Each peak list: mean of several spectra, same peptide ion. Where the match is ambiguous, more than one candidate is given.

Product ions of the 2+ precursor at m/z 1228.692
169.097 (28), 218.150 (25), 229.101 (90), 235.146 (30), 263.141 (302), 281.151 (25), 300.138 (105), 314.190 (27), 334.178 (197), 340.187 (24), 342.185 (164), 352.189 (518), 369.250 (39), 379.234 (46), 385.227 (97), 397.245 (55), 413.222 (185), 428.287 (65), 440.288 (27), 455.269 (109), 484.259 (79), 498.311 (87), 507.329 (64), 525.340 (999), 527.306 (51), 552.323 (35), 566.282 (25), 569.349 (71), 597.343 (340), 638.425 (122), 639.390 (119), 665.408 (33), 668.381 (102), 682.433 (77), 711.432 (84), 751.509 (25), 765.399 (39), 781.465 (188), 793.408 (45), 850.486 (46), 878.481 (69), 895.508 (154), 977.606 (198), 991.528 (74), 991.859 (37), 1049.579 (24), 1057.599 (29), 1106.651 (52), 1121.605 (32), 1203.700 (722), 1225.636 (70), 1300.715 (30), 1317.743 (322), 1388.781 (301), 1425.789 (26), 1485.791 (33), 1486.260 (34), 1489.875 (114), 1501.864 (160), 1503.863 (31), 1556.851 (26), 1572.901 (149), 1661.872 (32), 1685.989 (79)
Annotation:
y2	218.150
y4	428.287
y5	525.340
y6	638.425
y7	751.509
y9	977.606
y10	1106.651
y11	1203.700
y12	1317.743
y13	1388.781
y14	1501.864
y15	1572.901
y16	1685.989
y12-NH3	1300.715
internal-AP	169.097
internal-PM	229.101
internal-APM	300.138
internal-PEI	340.187
internal-PMI	342.185
internal-LALA	369.250
internal-PPLA	379.234
internal-APMI	413.222
internal-PMIL	455.269
internal-PEPEI	566.282
internal-PMILAL	639.390
First choice: MARAPMILALANPEPEILPPLAK
Confidence in the match: very strong
Modified residues: none
Theoretical neutral mass: 2455.3695 Da
Intensity explained: 55%
Residues whose order the peaks leave open: M1-I7, P15-E16, P20-L21, A22-K23

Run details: Taxonomy: Escherichia coli. The fragmentation method was HCD.